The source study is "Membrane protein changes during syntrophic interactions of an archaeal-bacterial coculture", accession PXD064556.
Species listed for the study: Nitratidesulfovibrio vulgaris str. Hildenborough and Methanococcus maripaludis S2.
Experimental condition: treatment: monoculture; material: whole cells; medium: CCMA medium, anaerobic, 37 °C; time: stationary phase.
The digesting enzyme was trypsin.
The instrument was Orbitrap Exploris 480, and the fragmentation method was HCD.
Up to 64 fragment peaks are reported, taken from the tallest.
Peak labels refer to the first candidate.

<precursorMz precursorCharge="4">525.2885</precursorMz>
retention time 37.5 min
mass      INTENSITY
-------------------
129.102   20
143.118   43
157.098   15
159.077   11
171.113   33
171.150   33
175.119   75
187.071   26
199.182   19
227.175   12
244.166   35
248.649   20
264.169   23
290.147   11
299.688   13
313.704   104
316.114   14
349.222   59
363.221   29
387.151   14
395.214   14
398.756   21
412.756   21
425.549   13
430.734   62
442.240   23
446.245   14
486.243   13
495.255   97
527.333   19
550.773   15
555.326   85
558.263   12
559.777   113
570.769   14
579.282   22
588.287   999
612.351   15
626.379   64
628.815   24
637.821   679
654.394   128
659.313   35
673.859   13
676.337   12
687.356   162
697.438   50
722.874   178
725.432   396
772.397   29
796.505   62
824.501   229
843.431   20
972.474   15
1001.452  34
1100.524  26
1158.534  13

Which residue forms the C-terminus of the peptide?
R, that is, arginine.

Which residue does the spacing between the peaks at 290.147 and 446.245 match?
The difference is 156.098, which corresponds to arginine (R), residue mass 156.101.

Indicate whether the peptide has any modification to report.
None.

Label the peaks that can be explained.
175.119 y(1)+ +R | 290.147 y(2)+ +D | 446.245 y(3)+ +R | 676.337 y(5)+ +TE | 395.214 y(6)++ +L | 430.734 y(7)++ +A | 495.255 y(8)++ +E | 559.777 y(9)++ +E | 588.287 y(10)++ +G | 637.821 y(11)++ +V | 425.549 y(11)+++ | 687.356 y(12)++ +V | 722.874 y(13)++ +A | 171.113 b(2)+ +GL | 442.240 b(4)+ +RD | 555.326 b(5)+ +L | 654.394 b(6)+ +V | 725.432 b(7)+ +A | 363.221 b(7)++ | 824.501 b(8)+ +V | 412.756 b(8)++ | 558.263 y(4)-NH3+ | 659.313 y(5)-NH3+ | 843.431 y(7)-NH3+ | 972.474 y(8)-NH3+ | 550.773 y(9)-H2O++ | 1158.534 y(10)-NH3+ | 579.282 y(10)-H2O++ | 628.815 y(11)-H2O++ | 143.118 a(2)+ | 527.333 a(5)+ | 697.438 a(7)+ | 796.505 a(8)+ | 129.102 int. VG-CO | 157.098 int. VG | 159.077 int. GE-CO | 187.071 int. GE | 316.114 int. GEE | 387.151 int. GEEA

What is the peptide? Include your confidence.
GLRDLVAVVGEEALTERDR (0.99)